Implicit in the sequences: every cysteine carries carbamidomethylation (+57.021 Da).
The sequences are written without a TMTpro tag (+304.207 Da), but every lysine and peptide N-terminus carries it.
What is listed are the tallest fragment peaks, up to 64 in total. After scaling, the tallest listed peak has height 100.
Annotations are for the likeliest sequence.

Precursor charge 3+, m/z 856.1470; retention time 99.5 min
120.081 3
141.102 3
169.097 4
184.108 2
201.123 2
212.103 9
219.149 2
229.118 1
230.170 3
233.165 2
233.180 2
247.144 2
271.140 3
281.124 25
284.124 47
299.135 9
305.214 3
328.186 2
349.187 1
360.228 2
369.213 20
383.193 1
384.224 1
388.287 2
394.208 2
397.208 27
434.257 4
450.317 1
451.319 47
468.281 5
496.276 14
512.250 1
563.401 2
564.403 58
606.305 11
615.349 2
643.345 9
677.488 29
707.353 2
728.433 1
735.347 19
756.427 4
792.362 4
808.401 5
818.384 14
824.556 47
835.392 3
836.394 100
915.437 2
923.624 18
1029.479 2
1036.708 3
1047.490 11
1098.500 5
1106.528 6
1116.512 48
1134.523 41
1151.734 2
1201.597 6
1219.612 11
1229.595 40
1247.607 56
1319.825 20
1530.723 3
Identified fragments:
m/z 451.319: y1+
m/z 564.403: y2+
m/z 677.488: y3+
m/z 824.556: y4+
m/z 923.624: y5+
m/z 1036.708: y6+
m/z 1151.734: y7+
m/z 1319.825: y9+
m/z 434.257: b1+
m/z 606.305: b3+
m/z 735.347: b4+
m/z 836.394: b5+
m/z 1047.490: b7+
m/z 1134.523: b8+
m/z 1247.607: b9+
m/z 1530.723: b12+
m/z 818.384: b5-H2O+
m/z 915.437: b6-H2O+
m/z 1029.479: b7-H2O+
m/z 1116.512: b8-H2O+
m/z 1229.595: b9-H2O+
m/z 707.353: a4+
m/z 808.401: a5+
m/z 1106.528: a8+
m/z 1219.612: a9+
m/z 141.102: int(PA-CO)
m/z 169.097: int(PA)
m/z 184.108: int(PN-CO)
m/z 201.123: int(SI)
m/z 212.103: int(PN)
m/z 219.149: int(VF-CO)
m/z 229.118: int(DI)
m/z 247.144: int(VF)
m/z 281.124: int(PNS-H2O)
m/z 284.124: int(PAD)
m/z 299.135: int(PNS)
m/z 328.186: int(DIV)
m/z 360.228: int(IVF)
m/z 369.213: int(SIPA)
m/z 397.208: int(IPAD)
m/z 496.276: int(PADIV)
m/z 643.345: int(PADIVF)
m/z 120.081: immonium F
m/z 305.214: tag ion
Peptide matches:
1) EGDETPNSIPADIVFIIK [0.99]
Molecular formula: C104[13C]14H190N22[15N]4O36; Mass error: +0.2 ppm; Bonds covered: 14 of 17; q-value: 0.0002; From protein: DnaJ (Hsp40) homolog, subfamily B, member 4 (Dnajb4, A0A9K3Y755); Protein positions: 219-236; Taxon: Rattus norvegicus

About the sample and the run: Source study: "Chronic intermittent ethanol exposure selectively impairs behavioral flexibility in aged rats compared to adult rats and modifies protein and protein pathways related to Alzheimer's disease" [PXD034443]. The sample originates from Rattus norvegicus. Experimental condition: material: hippocampus; time: young adult (8 weeks old at start); tmt mix: ethanol gavage and water gavage rats; fraction: 24. Cleavage enzyme: trypsin. Instrument | Q Exactive HF.